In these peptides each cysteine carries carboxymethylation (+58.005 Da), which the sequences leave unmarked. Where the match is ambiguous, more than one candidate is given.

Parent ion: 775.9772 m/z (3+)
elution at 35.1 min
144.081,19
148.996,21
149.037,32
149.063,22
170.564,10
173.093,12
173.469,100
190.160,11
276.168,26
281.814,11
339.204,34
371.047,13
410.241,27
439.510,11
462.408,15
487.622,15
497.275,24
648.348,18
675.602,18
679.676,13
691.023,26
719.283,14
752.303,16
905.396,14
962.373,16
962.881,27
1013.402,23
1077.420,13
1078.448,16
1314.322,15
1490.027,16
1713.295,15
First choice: ATETDCNDKCSHNTEVGETR, toss-up
Peak annotations:
144.081,19 = n/a
148.996,21 = n/a
149.037,32 = n/a
149.063,22 = n/a
170.564,10 = n/a
173.093,12 = b2
173.469,100 = n/a
190.160,11 = n/a
276.168,26 = y2
281.814,11 = n/a
339.204,34 = n/a
371.047,13 = n/a
410.241,27 = n/a
439.510,11 = n/a
462.408,15 = n/a
487.622,15 = n/a
497.275,24 = n/a
648.348,18 = n/a
675.602,18 = y17^3
679.676,13 = n/a
691.023,26 = n/a
719.283,14 = n/a
752.303,16 = y19^3
905.396,14 = n/a
962.373,16 = y16^2
962.881,27 = y16^2 13C
1013.402,23 = n/a
1077.420,13 = y18^2
1078.448,16 = n/a
1314.322,15 = n/a
1490.027,16 = n/a
1713.295,15 = n/a

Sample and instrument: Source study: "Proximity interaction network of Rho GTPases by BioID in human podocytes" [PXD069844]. Taxonomy: Homo sapiens. Sample conditions: material: immortalized podocytes, streptavidin pulldown; treatment: BioID bait Cdc42; genotype: wild type. Cleaved with trypsin. Mass spectrometer used: Orbitrap Fusion.